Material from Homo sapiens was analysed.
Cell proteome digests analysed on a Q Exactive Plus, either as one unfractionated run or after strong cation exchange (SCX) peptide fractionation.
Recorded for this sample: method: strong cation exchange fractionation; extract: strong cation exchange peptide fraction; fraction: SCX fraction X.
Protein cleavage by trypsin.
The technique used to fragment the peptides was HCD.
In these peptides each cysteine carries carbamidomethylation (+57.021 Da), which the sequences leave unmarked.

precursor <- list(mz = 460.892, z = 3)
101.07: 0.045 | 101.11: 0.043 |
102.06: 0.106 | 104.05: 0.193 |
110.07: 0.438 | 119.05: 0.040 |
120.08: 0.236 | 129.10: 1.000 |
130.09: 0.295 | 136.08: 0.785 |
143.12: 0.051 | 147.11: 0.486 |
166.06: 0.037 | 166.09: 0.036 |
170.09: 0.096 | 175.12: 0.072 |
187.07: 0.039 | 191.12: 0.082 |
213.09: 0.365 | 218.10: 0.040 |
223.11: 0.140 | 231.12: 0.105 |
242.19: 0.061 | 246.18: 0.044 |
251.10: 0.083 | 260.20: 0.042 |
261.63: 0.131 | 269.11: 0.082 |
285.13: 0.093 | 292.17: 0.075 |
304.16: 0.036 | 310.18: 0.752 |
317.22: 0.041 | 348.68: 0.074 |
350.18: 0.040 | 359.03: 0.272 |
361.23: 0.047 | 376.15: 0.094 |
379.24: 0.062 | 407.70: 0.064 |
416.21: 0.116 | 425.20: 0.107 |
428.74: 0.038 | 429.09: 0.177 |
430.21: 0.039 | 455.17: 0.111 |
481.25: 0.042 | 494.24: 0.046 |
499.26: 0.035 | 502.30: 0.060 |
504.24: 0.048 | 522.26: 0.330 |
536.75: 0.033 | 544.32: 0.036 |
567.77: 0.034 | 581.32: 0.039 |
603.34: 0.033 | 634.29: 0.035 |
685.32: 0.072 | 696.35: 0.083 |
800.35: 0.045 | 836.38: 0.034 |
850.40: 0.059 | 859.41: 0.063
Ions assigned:
y1 147.11
y2 310.18
y3 425.20
y4 522.26
y4^2 261.63
y5 685.32
y6 800.35
y10^2 634.29
b2 242.19
b3 379.24
b5 581.32
b6 696.35
b6^2 348.68
b7 859.41
b7^2 430.21
y1-H2O 129.10
y1-NH3 130.09
y2-H2O 292.17
y4-H2O 504.24
b3-H2O 361.23
internal AD 187.07
internal PD 213.09
internal HM 269.11
internal DYP 376.15
internal HMAD 455.17
K immonium 101.11
M immonium 104.05
H immonium 110.07
Y immonium 136.08
Assignment: LKHMADYPDYK
Certainty: 99%
Mods: none; Chemical formula: C63H93N15O18S; Theoretical neutral mass: 1379.6544 Da; Precursor neutral mass: 1379.654 Da; Order not fixed by the main ion series: M4-A5